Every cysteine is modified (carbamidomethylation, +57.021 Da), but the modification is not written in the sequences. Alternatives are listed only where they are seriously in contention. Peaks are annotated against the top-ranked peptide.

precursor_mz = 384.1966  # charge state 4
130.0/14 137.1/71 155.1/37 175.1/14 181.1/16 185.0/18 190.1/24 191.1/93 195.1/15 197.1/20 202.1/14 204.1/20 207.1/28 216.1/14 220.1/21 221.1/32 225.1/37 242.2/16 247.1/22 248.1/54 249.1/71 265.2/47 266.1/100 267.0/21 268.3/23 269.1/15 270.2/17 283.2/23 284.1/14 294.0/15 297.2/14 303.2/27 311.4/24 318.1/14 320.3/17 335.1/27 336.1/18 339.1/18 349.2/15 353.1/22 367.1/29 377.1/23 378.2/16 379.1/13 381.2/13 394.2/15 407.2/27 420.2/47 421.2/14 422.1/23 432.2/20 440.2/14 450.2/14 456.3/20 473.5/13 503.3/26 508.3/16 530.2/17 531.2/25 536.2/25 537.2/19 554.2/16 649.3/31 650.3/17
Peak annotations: 191.1 = a2, 137.1 = y1-H2O, 420.2 = y3, 265.2 = y2-H2O, 155.1 = y1, 649.3 = y5, 283.2 = y2, 421.2 = y3 isotope
ID: AFSQHSNLTQHQK[+8.0142]
Confidence: near certain
Modified residues: a heavy SILAC label on K13
Chemical formula: C59[13C]6H100N20[15N]2O21
Calculated monoisotopic mass: 1532.7575 Da
Share of listed intensity explained: 22%
From protein: Zinc finger protein 184 (ZNF184, Q99676)
Protein's organism: Homo sapiens
Measured neutral mass: 1532.757 Da
Order not shown by the fragments: A1-L8, T9-Q10

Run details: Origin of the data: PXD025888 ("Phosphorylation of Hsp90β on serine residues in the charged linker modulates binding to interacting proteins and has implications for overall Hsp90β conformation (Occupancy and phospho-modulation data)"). Derived from Homo sapiens. Instrument | Orbitrap Fusion. Fragments were measured at unit resolution, so match them within 0.5 m/z.